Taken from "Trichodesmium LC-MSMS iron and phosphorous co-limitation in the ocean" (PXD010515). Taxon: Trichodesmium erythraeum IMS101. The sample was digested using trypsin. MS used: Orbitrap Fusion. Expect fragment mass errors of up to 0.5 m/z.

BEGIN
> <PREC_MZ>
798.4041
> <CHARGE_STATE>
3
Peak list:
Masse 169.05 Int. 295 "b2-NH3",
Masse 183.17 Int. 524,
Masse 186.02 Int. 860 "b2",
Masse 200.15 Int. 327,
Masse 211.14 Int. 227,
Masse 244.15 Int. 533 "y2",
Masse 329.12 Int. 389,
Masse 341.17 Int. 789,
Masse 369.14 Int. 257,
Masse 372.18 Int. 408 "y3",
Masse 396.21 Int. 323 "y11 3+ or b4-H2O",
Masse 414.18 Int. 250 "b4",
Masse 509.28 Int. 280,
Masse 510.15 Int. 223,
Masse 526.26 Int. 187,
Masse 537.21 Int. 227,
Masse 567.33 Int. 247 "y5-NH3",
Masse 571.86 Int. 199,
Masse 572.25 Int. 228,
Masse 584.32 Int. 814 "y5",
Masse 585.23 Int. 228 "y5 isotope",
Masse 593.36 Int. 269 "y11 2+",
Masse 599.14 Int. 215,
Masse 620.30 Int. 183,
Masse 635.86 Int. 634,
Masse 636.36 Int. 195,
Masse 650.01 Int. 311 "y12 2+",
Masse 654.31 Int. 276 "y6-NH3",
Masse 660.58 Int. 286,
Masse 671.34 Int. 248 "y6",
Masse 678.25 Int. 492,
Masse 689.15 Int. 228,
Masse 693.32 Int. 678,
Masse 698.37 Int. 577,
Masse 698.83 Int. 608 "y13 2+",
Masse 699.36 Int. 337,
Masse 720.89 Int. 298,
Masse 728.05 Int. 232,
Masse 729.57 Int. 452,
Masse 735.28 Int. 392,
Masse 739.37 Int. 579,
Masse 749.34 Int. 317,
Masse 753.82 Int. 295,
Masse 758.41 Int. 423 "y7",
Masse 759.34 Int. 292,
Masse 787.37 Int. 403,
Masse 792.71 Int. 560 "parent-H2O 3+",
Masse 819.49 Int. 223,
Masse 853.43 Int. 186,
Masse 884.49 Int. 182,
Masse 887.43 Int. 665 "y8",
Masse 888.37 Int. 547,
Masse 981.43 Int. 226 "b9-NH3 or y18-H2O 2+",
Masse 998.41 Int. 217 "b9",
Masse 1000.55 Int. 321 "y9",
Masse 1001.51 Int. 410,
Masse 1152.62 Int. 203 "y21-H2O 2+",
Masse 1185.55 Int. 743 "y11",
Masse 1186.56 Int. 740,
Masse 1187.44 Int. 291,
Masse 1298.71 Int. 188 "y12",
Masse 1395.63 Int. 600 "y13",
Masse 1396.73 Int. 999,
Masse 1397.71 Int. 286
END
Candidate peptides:
- ANLDQQEAQPIGQLESSPDKPK: very high, 99%
Modifications: none
Monoisotopic mass: 2392.1870 Da
Precursor mass error: +1.4 ppm
Backbone bonds with an ion: 12 of 21
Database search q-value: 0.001
Protein match: Sulfite reductase [ferredoxin] (Tery_3544, Q10YP3)
Position in protein: 822-843
Organism: Trichodesmium erythraeum
Peptide ends: one end was not made by the enzyme
Order not shown by the fragments: A1-N2, L3-D4, Q5-Q9, G12-Q13, P18-D19, P21-K22